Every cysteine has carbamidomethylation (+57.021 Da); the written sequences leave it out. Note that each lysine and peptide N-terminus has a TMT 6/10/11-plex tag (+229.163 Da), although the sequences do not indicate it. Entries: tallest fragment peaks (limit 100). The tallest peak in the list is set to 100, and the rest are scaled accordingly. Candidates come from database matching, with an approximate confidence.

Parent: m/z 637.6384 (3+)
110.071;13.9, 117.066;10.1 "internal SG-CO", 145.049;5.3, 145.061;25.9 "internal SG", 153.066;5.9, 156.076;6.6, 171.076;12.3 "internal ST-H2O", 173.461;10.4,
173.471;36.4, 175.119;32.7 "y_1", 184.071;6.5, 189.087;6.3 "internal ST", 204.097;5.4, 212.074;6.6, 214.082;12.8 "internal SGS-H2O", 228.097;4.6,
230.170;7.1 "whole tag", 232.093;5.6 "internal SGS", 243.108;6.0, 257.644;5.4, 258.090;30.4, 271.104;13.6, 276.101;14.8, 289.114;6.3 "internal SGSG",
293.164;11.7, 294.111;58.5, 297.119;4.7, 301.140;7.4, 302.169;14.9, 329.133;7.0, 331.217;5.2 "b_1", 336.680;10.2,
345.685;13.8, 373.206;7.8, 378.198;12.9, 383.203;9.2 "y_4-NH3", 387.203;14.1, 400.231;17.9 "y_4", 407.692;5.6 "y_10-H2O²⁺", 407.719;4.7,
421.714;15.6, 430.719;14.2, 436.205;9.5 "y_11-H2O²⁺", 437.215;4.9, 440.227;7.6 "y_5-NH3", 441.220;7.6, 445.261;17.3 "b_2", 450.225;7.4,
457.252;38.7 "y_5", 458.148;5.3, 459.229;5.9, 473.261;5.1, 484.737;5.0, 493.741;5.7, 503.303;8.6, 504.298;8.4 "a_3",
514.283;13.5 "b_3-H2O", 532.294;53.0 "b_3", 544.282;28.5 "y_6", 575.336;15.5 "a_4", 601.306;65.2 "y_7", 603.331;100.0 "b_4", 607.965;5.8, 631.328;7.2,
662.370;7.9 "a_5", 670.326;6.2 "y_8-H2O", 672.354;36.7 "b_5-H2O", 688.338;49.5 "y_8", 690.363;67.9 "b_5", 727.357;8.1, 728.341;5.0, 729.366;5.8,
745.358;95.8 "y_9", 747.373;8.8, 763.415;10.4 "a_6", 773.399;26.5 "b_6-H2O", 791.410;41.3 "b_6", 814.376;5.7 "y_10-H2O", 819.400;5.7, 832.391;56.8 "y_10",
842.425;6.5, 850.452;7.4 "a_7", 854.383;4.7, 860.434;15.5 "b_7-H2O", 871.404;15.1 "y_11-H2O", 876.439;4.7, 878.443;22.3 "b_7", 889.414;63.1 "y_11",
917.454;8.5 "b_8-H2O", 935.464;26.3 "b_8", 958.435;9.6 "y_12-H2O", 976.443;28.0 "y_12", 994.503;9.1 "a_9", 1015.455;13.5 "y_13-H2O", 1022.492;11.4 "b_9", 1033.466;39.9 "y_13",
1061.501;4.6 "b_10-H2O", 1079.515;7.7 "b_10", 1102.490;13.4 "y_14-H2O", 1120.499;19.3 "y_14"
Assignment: TNSASTSGSGSGSGSGPGAR
Estimated probability: 0.99
Formula: C70[13C]4H124N25[15N]O33; Monoisotopic mass: 1909.8929 Da; Share of listed intensity explained: 72%; Backbone bonds with an ion: 17 of 19; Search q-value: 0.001; Order not fixed by the main ion series: P17-A19

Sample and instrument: Sample source (organism): Thermochaetoides thermophila. Recorded for this sample: strain: CGMCC 3.17990; material: mycelium; medium: CCM medium; time: 3 days growth; temperature: 30, 50 and 55 °C mixed in one TMT set; fraction: 1. For digestion, trypsin was used. The measurements used Q Exactive Plus as the mass spectrometer and HCD for fragmentation.